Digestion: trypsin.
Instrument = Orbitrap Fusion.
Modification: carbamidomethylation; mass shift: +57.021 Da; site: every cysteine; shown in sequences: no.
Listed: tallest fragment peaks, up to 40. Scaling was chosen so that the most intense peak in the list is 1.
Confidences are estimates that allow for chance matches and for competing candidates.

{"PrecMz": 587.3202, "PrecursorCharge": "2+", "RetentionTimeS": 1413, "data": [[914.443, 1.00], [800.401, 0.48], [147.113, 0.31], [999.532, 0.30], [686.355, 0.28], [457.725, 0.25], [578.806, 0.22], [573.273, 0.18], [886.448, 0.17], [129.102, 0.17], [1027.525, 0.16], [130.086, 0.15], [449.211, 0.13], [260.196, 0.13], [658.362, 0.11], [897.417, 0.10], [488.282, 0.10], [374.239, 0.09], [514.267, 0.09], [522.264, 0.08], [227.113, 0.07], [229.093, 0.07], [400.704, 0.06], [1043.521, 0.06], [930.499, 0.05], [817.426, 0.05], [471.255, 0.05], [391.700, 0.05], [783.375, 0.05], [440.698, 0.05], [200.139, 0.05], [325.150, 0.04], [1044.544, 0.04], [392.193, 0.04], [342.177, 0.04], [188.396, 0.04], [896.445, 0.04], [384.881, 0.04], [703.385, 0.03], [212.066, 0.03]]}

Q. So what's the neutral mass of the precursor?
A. Neutral mass: 1172.626 Da; formula: (m/z − 1.00728) × 2.

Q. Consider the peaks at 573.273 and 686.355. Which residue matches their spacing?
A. Observed difference: 113.082. Matching residue: leucine or isoleucine (L/I). Residue mass: 113.084.

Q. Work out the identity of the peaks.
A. y1 +K (147.113), y2 +I (260.196), y3 +N (374.239), y4 +N (488.282), y8 (930.499), b5 (573.273), b6 +L (686.355), b7 +N (800.401), b7++ (400.704), b8 +N (914.443), b8++ (457.725), b9 +I (1027.525), b9++ (514.267), y1-H2O (129.102), y1-NH3 (130.086), y4-NH3 (471.255), b2-NH3 (227.113), b7-NH3 (783.375), b7-H2O++ (391.700), b7-NH3++ (392.193), b8-NH3 (897.417), b8-NH3++ (449.211), a6 (658.362), a8 (886.448), a9 (999.532), p-NH3++ (578.806), internal NN (229.093), internal LNN (342.177)

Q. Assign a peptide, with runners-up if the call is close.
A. SRNNTLNNIK (almost certain, 99%)

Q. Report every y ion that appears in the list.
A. y1, y2, y3, y4 and y8.

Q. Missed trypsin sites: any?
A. Yes, 1; the enzyme did not cut after R2.

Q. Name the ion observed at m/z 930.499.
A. Ion: y8. m/z: 930.499. Corresponds to the last 8 residues (NNTLNNIK), charge 1+.